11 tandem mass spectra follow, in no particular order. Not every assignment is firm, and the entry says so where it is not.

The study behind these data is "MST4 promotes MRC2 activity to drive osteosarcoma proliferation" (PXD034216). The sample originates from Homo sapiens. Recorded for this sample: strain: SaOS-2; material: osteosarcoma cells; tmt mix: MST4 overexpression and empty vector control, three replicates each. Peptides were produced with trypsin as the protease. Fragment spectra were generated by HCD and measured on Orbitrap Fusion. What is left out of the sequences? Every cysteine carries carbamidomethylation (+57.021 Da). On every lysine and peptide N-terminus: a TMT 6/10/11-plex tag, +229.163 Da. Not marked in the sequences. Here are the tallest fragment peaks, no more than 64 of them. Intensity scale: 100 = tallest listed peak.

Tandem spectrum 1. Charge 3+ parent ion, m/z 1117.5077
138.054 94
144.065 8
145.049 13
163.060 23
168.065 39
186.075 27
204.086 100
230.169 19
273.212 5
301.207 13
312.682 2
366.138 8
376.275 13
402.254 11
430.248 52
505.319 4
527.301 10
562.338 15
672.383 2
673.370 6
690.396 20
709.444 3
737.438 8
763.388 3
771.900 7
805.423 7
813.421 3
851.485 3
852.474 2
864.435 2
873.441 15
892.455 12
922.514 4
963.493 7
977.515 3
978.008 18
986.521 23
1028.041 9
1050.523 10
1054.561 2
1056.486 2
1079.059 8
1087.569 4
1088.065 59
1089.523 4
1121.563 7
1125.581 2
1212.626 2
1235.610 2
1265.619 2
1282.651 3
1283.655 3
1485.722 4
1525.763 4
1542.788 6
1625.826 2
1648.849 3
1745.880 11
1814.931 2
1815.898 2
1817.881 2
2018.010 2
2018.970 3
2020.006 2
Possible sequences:
- AEPPLN[+1378.4757]ASASDQGEK - highly likely
Precursor mass error: -1.8 ppm; Explained intensity: 81%; Backbone bonds with an ion: 13 of 14; Protein match: Hypoxia up-regulated protein 1 (HYOU1, Q9Y4L1); Stretches of unproven order: P4-L5
Peak assignments:
- 204.086: ox HexNAc
- 138.054: ox HexNAc fragment
- 1088.065: Y1++
- 430.248: b2
- 168.065: ox HexNAc-2H2O
- 186.075: ox HexNAc-H2O
- 986.521: Y0++
- 690.396: y4
- 230.169: whole tag
- 562.338: y3
- 376.275: y1
- 301.207: b1
- 892.455: y6
- 402.254: a2
- 1050.523: y8
- 527.301: b3
- 144.065: ox HexNAc fragment
- 737.438: b5
- 366.138: ox HexHexNAc
- 1121.563: y9
- 771.900: y13++
- 963.493: y7
- 805.423: y5
- 1542.788: y13
- 673.370: y4-NH3
- 273.212: a1
- 1525.763: y13-NH3
- 505.319: y2
- 922.514: b7
- 851.485: b6
- 709.444: a5
- 1283.655: b11 iso1
- 763.388: y13-NH3++
- 1282.651: b11
- 1235.610: y10
- 1265.619: b11-NH3
- 672.383: y4-H2O

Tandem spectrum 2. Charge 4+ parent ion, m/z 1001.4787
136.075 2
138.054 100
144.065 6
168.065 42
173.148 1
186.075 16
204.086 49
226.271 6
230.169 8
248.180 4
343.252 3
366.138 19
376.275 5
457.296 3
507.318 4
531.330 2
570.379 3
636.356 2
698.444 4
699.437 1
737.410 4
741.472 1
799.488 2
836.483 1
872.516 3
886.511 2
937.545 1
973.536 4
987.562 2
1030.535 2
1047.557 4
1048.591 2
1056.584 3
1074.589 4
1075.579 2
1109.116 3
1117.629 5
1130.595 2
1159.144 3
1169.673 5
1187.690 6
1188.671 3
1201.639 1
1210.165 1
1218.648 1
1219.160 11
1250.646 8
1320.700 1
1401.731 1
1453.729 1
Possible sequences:
- LNLQTSTSIPNVTEMK carrying about 1769 Da of N-glycan of unsettled composition - highly likely
Peak assignments:
- 138.054: ox HexNAc fragment
- 204.086: ox HexNAc
- 168.065: ox HexNAc-2H2O
- 366.138: ox HexHexNAc
- 186.075: ox HexNAc-H2O
- 1219.160: Y1++
- 230.169: whole tag
- 144.065: ox HexNAc fragment
- 1187.690: b9
- 1117.629: Y0++
- 376.275: y1
- 1169.673: b9-H2O
- 1074.589: b8
- 507.318: y2
- 737.410: y4
- 698.444: b4
- 1047.557: y7
- 457.296: b2
- 343.252: b1
- 570.379: b3
- 1056.584: b8-H2O
- 1030.535: y7-NH3
- 987.562: b7
- 636.356: y3
- 799.488: b5
- 886.511: b6
- 1320.700: Y2++
- 836.483: y5
- 1401.731: Y3++

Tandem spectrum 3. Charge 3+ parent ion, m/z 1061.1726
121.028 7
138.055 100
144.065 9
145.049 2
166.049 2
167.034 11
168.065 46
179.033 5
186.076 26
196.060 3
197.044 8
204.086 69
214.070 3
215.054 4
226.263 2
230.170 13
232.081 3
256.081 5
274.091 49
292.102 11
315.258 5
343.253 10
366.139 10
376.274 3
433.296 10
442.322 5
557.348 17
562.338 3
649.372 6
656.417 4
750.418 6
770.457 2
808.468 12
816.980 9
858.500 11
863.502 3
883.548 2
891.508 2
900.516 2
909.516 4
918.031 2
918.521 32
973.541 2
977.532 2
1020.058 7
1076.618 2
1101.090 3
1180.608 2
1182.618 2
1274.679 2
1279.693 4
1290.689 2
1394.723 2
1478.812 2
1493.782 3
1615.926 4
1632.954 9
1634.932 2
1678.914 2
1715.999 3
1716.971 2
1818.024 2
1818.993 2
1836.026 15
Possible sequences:
- IVDVN[+1548.5448]LTSEGK - highly likely
Precursor mass error: +0.4 ppm; Explained intensity: 79%; Backbone bonds with an ion: 10 of 10; Protein match: Transmembrane 9 superfamily member 3 (TM9SF3, Q9HD45); Stretches of unproven order: none
Peak assignments:
- 138.055: ox HexNAc fragment
- 204.086: ox HexNAc
- 274.091: ox NeuAc-H2O
- 168.065: ox HexNAc-2H2O
- 918.521: Y1++
- 186.076: ox HexNAc-H2O
- 557.348: b3
- 1836.026: Y1
- 230.170: whole tag
- 292.102: ox NeuAc
- 366.139: ox HexHexNAc
- 433.296: y2
- 343.253: b1
- 816.980: Y0++
- 1632.954: Y0
- 144.065: ox HexNAc fragment
- 1020.058: Y2++
- 750.418: y5
- 649.372: y4
- 442.322: b2
- 315.258: a1
- 656.417: b4
- 863.502: y6
- 1101.090: Y3++
- 562.338: y3
- 376.274: y1
- 770.457: b5
- 883.548: b6
- 1076.618: y8

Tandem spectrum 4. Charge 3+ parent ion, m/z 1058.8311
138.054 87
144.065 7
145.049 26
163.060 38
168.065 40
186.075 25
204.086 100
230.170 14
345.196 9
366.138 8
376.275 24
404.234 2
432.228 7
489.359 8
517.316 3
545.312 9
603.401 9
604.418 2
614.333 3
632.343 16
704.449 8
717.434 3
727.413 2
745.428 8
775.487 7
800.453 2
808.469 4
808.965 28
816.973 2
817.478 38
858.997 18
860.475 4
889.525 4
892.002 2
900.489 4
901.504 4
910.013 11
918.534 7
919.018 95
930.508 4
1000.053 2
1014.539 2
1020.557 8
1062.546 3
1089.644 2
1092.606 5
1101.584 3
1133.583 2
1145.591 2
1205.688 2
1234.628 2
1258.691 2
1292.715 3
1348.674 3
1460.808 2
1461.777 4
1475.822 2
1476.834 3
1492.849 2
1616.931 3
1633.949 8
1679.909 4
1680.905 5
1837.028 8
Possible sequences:
- DSLSIN[+1540.5285]ATNIK - highly likely
Precursor mass error: -0.7 ppm; Explained intensity: 74%; Backbone bonds with an ion: 10 of 10; Protein match: Epidermal growth factor receptor (EGFR, P00533); Stretches of unproven order: none
Peak assignments:
- 204.086: ox HexNAc
- 919.018: Y1++
- 138.054: ox HexNAc fragment
- 168.065: ox HexNAc-2H2O
- 817.478: Y0++
- 186.075: ox HexNAc-H2O
- 376.275: y1
- 632.343: b4
- 230.170: whole tag
- 345.196: b1
- 545.312: b3
- 603.401: y3
- 704.449: y4
- 1020.557: Y2++
- 745.428: b5
- 489.359: y2
- 366.138: ox HexHexNAc
- 1633.949: Y0
- 1837.028: Y1
- 432.228: b2
- 144.065: ox HexNAc fragment
- 775.487: y5
- 889.525: y6
- 930.508: b7
- 517.316: a3
- 717.434: a5
- 614.333: b4-H2O
- 1101.584: Y3++
- 727.413: b5-H2O
- 1258.691: b10
- 404.234: a2
- 1145.591: b9
- 1089.644: y8

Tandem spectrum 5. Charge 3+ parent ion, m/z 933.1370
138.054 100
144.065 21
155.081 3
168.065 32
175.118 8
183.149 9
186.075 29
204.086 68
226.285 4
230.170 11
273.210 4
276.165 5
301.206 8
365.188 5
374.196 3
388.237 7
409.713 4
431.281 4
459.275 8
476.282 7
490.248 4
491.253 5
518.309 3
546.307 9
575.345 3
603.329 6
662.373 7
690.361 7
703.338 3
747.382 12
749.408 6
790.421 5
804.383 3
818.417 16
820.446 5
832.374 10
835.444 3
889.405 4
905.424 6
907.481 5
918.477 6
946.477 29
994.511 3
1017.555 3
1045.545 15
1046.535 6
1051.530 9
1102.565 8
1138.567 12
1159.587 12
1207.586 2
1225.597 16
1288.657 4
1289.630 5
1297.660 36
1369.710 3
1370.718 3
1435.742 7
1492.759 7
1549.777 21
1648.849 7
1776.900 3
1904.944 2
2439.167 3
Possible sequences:
- ASASGSGAQVGGPISSGSSASSVTVTR with O-linked sugar of composition HexNAc1 (+203.079 Da) (unlocalised) - highly likely
Peak assignments:
- 138.054: ox HexNAc fragment
- 204.086: ox HexNAc
- 1297.660: Y0++
- 168.065: ox HexNAc-2H2O
- 186.075: ox HexNAc-H2O
- 946.477: b9
- 144.065: ox HexNAc fragment
- 1549.777: y17
- 1225.597: y13
- 818.417: b8
- 1045.545: b10
- 1159.587: b12
- 747.382: b7
- 1138.567: y12
- 230.170: whole tag
- 546.307: b4
- 1051.530: y11
- 459.275: b3
- 1102.565: b11
- 175.118: y1
- 301.206: b1
- 1492.759: y16
- 690.361: b6
- 1435.742: y15
- 1648.849: y18
- 476.282: y4
- 388.237: b2
- 603.329: b5
- 749.408: y7
- 918.477: a9
- 907.481: y9
- 276.165: y2
- 820.446: y8
- 790.421: a8
- 273.210: a1
- 431.281: a3
- 1017.555: a10
- 994.511: y10
- 1776.900: y19
- 1370.718: b14 iso1
- 518.309: a4
- 155.081: internal-GP
- 575.345: y5
- 1369.710: b14
- 1904.944: y21
- 1207.586: y13-H2O

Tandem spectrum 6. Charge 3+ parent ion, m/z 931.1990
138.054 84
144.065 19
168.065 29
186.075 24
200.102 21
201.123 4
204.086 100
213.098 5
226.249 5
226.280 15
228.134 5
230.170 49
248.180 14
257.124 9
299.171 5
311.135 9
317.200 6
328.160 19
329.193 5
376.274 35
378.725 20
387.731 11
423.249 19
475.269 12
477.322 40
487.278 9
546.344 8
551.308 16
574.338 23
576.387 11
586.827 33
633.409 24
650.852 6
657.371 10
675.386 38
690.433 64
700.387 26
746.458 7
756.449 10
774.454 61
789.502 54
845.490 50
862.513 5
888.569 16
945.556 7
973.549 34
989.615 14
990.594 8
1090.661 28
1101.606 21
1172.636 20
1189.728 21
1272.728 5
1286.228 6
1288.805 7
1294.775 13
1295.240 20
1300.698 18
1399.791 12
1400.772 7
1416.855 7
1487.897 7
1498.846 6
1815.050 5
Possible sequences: unassigned

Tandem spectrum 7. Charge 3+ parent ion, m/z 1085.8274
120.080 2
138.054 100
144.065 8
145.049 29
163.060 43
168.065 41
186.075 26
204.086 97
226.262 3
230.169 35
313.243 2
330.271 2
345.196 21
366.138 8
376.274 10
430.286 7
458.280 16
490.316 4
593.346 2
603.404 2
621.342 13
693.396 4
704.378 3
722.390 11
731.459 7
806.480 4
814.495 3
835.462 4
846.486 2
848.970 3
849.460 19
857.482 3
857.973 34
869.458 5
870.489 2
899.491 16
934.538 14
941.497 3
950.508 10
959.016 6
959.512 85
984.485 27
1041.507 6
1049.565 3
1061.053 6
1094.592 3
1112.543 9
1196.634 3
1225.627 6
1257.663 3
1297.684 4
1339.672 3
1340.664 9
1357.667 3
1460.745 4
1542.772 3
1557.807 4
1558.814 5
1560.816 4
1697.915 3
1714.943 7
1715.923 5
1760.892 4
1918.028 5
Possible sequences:
- DIYTFDGALN[+1540.5285]K - highly likely
Precursor mass error: -0.8 ppm; Explained intensity: 74%; Backbone bonds with an ion: 10 of 10; Protein match: Leukocyte surface antigen CD47 (CD47, Q08722); Stretches of unproven order: none
Peak assignments:
- 138.054: ox HexNAc fragment
- 204.086: ox HexNAc
- 959.512: Y1++
- 168.065: ox HexNAc-2H2O
- 230.169: whole tag
- 857.973: Y0++
- 984.485: b6
- 186.075: ox HexNAc-H2O
- 345.196: b1
- 458.280: b2
- 621.342: b3
- 722.390: b4
- 376.274: y1
- 1112.543: b8
- 144.065: ox HexNAc fragment
- 366.138: ox HexHexNAc
- 731.459: y5
- 1714.943: Y0
- 430.286: a2
- 1225.627: b9
- 1061.053: Y2++
- 1041.507: b7
- 1918.028: Y1
- 869.458: b5
- 490.316: y2
- 1257.663: y9
- 1094.592: y8
- 704.378: b4-H2O
- 1339.672: b10
- 603.404: y3
- 120.080: imm F
- 846.486: y6
- 593.346: a3

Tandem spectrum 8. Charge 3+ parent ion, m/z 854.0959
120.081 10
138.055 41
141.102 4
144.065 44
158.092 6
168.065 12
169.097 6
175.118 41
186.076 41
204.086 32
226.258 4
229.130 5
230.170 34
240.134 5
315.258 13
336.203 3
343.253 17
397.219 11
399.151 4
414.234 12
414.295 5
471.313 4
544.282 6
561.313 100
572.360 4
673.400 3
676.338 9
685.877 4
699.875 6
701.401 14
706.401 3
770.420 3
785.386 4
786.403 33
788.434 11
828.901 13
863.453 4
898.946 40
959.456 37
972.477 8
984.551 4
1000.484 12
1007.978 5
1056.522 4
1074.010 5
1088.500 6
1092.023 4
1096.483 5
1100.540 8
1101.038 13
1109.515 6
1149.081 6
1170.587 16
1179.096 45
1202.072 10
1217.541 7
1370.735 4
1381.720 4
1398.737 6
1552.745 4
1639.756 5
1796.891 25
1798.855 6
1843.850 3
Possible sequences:
- LAGTESPVREEPGEDFPAAR, carrying O-linked sugar of composition HexNAc1 (+203.079 Da) at an undetermined site - highly likely
Peak assignments:
- 561.313: y5
- 1179.096: Y0++
- 144.065: ox HexNAc fragment
- 175.118: y1
- 138.055: ox HexNAc fragment
- 186.076: ox HexNAc-H2O
- 898.946: b15++
- 959.456: y9
- 230.170: whole tag
- 786.403: Y0+++
- 204.086: ox HexNAc
- 1796.891: b15
- 343.253: b1
- 701.401: b5
- 828.901: y15++
- 315.258: a1
- 168.065: ox HexNAc-2H2O
- 788.434: b6
- 397.219: y4-NH3
- 120.081: imm F
- 676.338: y6
- 972.477: b16++
- 1217.541: y11
- 158.092: y1-NH3
- 544.282: y5-NH3
- 1088.500: y10
- 1398.737: b11
- 169.097: internal-PA
- 699.875: b11++
- 1007.978: y19++
- 414.295: b2
- 240.134: internal-PAA
- 1639.756: y15-NH3
- 229.130: y2-NH3
- 1552.745: y14-NH3
- 399.151: internal-PGED
- 1056.522: b18++
- 572.360: b4
- 984.551: b8
- 1381.720: b11-NH3
- 785.386: y14++
- 141.102: internal-PA-CO
- 471.313: b3
- 770.420: b6-H2O

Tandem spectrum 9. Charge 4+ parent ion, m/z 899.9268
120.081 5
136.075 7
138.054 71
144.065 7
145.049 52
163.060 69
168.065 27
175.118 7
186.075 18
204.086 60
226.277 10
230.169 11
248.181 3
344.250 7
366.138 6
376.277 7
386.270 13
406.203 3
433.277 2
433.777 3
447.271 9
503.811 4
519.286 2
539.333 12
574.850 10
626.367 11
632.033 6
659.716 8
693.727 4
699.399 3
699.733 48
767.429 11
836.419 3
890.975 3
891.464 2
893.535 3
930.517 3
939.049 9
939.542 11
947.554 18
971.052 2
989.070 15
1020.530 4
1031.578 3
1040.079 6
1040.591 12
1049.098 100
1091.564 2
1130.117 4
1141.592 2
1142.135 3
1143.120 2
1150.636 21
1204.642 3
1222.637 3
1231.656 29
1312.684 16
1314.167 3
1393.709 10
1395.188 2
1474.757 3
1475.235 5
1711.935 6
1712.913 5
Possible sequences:
- RPPLAELAALN[+1702.5813]LSGSR - highly likely
Precursor mass error: -0.9 ppm; Explained intensity: 63%; Backbone bonds with an ion: 8 of 15; Protein match: Trophoblast glycoprotein (TPBG, Q13641); Stretches of unproven order: P2-E6, L10-N11, S13-S15
Peak assignments:
- 1049.098: Y1++
- 138.054: ox HexNAc fragment
- 204.086: ox HexNAc
- 699.733: Y1+++
- 1231.656: Y3++
- 168.065: ox HexNAc-2H2O
- 1150.636: Y2++
- 947.554: Y0++
- 186.075: ox HexNAc-H2O
- 1312.684: Y4++
- 386.270: b1
- 539.333: b8++
- 767.429: Y2+++
- 230.169: whole tag
- 574.850: b9++
- 1393.709: Y5++
- 447.271: b6++
- 144.065: ox HexNAc fragment
- 175.118: y1
- 632.033: Y0+++
- 366.138: ox HexHexNAc
- 503.811: b7++
- 406.203: y4
- 893.535: b6
- 519.286: y5

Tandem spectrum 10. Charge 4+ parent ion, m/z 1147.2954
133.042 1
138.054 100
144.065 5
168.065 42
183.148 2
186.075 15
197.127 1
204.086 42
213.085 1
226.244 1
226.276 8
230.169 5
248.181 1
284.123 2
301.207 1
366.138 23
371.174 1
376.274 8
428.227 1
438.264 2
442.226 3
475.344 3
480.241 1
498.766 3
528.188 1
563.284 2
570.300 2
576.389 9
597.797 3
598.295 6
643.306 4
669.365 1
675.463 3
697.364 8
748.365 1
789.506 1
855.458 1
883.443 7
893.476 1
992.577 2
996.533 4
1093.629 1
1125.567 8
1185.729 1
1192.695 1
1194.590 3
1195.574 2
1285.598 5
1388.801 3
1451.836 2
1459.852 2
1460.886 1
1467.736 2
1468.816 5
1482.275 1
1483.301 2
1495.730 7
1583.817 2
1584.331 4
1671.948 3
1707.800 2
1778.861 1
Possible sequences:
- AHCVWLECPIPDAPVVTN[+1622.5816]VTVK - highly likely
Precursor mass error: -2.3 ppm; Explained intensity: 89%; Backbone bonds with an ion: 16 of 21; Protein match: Integrin alpha-3 (ITGA3, P26006); Stretches of unproven order: P9-I10, P11-D12, P14-T17
Peak assignments:
- 138.054: ox HexNAc fragment
- 168.065: ox HexNAc-2H2O
- 204.086: ox HexNAc
- 366.138: ox HexHexNAc
- 186.075: ox HexNAc-H2O
- 576.389: y3
- 376.274: y1
- 1125.567: b7
- 697.364: b4
- 1495.730: b10
- 883.443: b5
- 598.295: b3
- 1285.598: b8
- 144.065: ox HexNAc fragment
- 230.169: whole tag
- 1584.331: Y1++ iso1
- 996.533: b6
- 643.306: b8++
- 475.344: y2
- 675.463: y4
- 442.226: b5++
- 1194.590: b19++
- 498.766: b6++
- 1707.800: b12
- 284.123: internal-PDA
- 563.284: b7++
- 438.264: b2
- 1583.817: Y1++
- 1451.836: y12-NH3
- 1467.736: a10
- 570.300: a3
- 669.365: a4
- 480.241: internal-PDAPV
- 789.506: y5
- 213.085: internal-PD
- 301.207: b1
- 371.174: internal-CPI
- 748.365: b10++
- 197.127: internal-PV
- 1482.275: Y0++
- 133.042: imm C(cam)
- 528.188: ox Hex2HexNAc
- 1778.861: b13
- 1185.729: y9

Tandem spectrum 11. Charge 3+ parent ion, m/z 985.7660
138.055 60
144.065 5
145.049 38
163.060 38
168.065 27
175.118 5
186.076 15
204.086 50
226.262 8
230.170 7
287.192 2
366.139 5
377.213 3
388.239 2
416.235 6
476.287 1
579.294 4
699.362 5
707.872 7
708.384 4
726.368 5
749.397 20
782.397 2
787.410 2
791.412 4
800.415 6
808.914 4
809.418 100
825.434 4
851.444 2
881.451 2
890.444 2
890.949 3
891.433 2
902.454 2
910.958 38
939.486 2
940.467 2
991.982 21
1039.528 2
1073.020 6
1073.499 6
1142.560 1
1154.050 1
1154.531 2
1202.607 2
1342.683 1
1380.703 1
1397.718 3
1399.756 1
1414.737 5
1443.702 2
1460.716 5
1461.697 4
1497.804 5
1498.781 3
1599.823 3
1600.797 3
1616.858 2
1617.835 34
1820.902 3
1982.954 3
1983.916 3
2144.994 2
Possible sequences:
- GEYFVN[+1540.5285]VTTR - highly likely
Precursor mass error: +0.7 ppm; Explained intensity: 69%; Backbone bonds with an ion: 8 of 9; Protein match: Integrin alpha-2 (ITGA2, P17301); Stretches of unproven order: none
Peak assignments:
- 809.418: Y1++
- 138.055: ox HexNAc fragment
- 204.086: ox HexNAc
- 910.958: Y2++
- 1617.835: Y1
- 168.065: ox HexNAc-2H2O
- 991.982: Y3++
- 186.076: ox HexNAc-H2O
- 707.872: Y0++
- 230.170: whole tag
- 416.235: b2
- 1073.020: Y4++
- 175.118: y1
- 726.368: b4
- 366.139: ox HexHexNAc
- 1414.737: Y0
- 144.065: ox HexNAc fragment
- 825.434: b5
- 579.294: b3
- 1820.902: Y2
- 1982.954: Y3
- 377.213: y3
- 939.486: b6
- 388.239: a2
- 287.192: b1
- 2144.994: Y4
- 1154.050: Y5++
- 476.287: y4